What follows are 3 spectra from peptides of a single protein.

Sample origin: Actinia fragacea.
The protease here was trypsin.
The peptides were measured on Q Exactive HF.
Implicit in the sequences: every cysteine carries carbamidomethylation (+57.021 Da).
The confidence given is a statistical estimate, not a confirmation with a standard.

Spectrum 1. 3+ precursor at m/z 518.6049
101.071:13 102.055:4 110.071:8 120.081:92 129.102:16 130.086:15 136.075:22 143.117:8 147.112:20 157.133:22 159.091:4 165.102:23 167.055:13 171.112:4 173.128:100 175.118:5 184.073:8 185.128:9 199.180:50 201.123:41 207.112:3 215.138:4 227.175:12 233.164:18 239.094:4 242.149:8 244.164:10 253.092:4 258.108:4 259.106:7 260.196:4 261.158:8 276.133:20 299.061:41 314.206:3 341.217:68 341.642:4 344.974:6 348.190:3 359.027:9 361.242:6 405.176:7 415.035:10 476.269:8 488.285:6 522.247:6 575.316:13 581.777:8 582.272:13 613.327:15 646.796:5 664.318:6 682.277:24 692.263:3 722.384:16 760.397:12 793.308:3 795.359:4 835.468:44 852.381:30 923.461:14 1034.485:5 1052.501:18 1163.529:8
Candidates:
  LLFQEYFHDTIK | secure, 99%
Interpreted peaks:
| m/z | ion |
|---|---|
| 101.07 | immonium Q |
| 102.06 | immonium E |
| 110.07 | immonium H |
| 120.08 | immonium F |
| 129.10 | y1-H2O |
| 130.09 | y1-NH3 |
| 136.08 | immonium Y |
| 147.11 | y1 |
| 199.18 | a2 |
| 227.18 | b2 |
| 260.20 | y2 |
| 361.24 | y3 |
| 405.18 | int FQE |
| 476.27 | y4 |
| 581.78 | y9-H2O²⁺ |
| 582.27 | y9-NH3²⁺ |
| 613.33 | y5 |
| 664.32 | y10²⁺ |
| 760.40 | y6 |
| 923.46 | y7 |
| 1034.49 | y8-H2O |
| 1052.50 | y8 |
| 1163.53 | y9-NH3 |

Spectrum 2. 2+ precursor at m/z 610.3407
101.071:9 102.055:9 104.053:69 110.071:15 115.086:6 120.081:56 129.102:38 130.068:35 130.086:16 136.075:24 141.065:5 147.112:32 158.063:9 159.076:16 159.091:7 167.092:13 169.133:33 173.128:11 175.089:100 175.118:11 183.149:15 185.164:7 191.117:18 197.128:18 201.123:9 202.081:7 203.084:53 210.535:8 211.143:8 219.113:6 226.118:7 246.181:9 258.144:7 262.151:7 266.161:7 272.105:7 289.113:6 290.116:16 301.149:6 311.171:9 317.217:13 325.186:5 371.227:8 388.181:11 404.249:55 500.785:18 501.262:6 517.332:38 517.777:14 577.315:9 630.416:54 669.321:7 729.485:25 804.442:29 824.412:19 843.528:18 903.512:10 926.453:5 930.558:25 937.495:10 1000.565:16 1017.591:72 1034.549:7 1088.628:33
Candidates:
  MASSNVLISGLK | secure, 99%
Interpreted peaks:
| m/z | ion |
|---|---|
| 104.05 | immonium M |
| 129.10 | y1-H2O |
| 130.09 | y1-NH3 |
| 141.07 | int AS-H2O |
| 147.11 | y1 |
| 159.08 | int AS |
| 173.13 | int IS-CO |
| 175.09 | a2 |
| 201.12 | int IS |
| 202.08 | int SN |
| 203.08 | b2 |
| 258.14 | int ISG |
| 272.11 | b3-H2O |
| 289.11 | int SSN |
| 290.12 | b3 |
| 301.15 | int SNV |
| 317.22 | y3 |
| 371.23 | int LISG |
| 388.18 | int SSNV |
| 404.25 | y4 |
| 500.79 | y10-NH3²⁺ |
| 517.33 | y5 |
| 630.42 | y6 |
| 729.49 | y7 |
| 843.53 | y8 |
| 930.56 | y9 |
| 1000.57 | y10-NH3 |
| 1017.59 | y10 |
| 1088.63 | y11 |

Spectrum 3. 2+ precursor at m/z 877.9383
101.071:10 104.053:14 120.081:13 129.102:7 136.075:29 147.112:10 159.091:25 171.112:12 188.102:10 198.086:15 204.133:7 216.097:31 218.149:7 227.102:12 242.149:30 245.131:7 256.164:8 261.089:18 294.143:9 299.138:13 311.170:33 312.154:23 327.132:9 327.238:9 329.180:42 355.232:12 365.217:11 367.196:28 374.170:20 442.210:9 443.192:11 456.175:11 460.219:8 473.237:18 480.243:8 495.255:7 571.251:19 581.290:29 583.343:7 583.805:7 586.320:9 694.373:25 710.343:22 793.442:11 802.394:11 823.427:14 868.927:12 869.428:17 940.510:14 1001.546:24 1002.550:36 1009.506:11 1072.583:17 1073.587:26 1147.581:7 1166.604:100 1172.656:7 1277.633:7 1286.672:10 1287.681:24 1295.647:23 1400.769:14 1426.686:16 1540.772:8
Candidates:
  QSLMEPEFVITDFAK | secure, 99%
Interpreted peaks:
| m/z | ion |
|---|---|
| 101.07 | a1 |
| 104.05 | immonium M |
| 120.08 | immonium F |
| 129.10 | y1-H2O |
| 147.11 | y1 |
| 188.10 | a2 |
| 198.09 | b2-H2O |
| 216.10 | b2 |
| 218.15 | y2 |
| 227.10 | int EP |
| 245.13 | int LM |
| 261.09 | int ME |
| 311.17 | b3-H2O |
| 312.15 | b3-NH3 |
| 329.18 | b3 |
| 365.22 | y3 |
| 374.17 | int LME |
| 442.21 | b4-H2O |
| 443.19 | b4-NH3 |
| 460.22 | b4 |
| 473.24 | int PEFV |
| 480.24 | y4 |
| 571.25 | b5-H2O |
| 581.29 | y5 |
| 583.81 | y10²⁺ |
| 586.32 | int PEFVI |
| 694.37 | y6 |
| 793.44 | y7 |
| 868.93 | prec-H2O²⁺ |
| 869.43 | prec-NH3²⁺ |
| 940.51 | y8 |
| 1166.60 | y10 |
| 1277.63 | y11-H2O |
| 1295.65 | y11 |
| 1426.69 | y12 |
Probably mixed in: VAALLDVAPLSDVTEIK (2+, m/z 877.50): b2 171.11, b3 242.15, b4 355.23, b6 583.34, y9 1001.55, y10 1072.58, y12 1286.67

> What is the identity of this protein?
E1 ubiquitin-activating enzyme (LOC116294644, A0A6P8HP33, Actinia tenebrosa).

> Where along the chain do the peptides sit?
MASSNVLISGLK (76-87), QSLMEPEFVITDFAK (314-328), LLFQEYFHDTIK (715-726).

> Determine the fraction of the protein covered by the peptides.
Sequence coverage: 39/1063 residues, 4%.